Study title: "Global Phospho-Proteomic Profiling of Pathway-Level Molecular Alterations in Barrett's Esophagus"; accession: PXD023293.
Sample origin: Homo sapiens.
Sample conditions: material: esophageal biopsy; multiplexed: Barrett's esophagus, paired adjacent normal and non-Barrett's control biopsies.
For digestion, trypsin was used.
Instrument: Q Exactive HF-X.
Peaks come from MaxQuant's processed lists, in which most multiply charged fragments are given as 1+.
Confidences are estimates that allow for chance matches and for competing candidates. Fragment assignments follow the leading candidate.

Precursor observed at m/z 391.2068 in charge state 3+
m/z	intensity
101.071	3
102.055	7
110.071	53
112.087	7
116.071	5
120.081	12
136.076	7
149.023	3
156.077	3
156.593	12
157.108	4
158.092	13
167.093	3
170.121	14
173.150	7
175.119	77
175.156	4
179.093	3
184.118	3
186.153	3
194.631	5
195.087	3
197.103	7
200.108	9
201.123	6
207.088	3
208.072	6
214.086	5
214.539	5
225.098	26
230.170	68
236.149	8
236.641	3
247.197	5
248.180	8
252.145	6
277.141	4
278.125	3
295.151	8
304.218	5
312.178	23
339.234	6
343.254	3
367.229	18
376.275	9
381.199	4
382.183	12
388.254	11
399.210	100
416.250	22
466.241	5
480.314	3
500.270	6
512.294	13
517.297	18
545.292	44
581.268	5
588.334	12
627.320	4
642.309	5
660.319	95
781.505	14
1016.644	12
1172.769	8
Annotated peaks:
175.12: y1 +R
312.18: y2 +H
156.59: y2++
399.21: y3 +S
200.11: y3++
512.29: y4 +I
627.32: y5 +D
416.25: b1 +(+229.16)-W
545.29: b2 +E
660.32: b3 +D
157.11: y1-H2O
158.09: y1-NH3
295.15: y2-NH3
381.20: y3-H2O
382.18: y3-NH3
642.31: b3-H2O
388.25: a1
517.30: a2
197.10: internal-SH-CO
201.12: internal-IS
207.09: internal-SH-H2O
225.10: internal-SH
102.06: immonium E
110.07: immonium H
112.09: immonium R-NH3
230.17: tag ion
Peptide matches:
1) (+229.16)-WEDISHR: 99%
Modifications: a TMT 6/10/11-plex tag on the N-terminus
Chemical formula: C49[13C]4H79N14[15N]O15
Monoisotopic mass: 1170.5985 Da
Precursor error: +0.1 ppm
Explained intensity: 73%
Measured neutral mass: 1170.599 Da
Specificity: one end was not made by the enzyme
Order taken from the database: none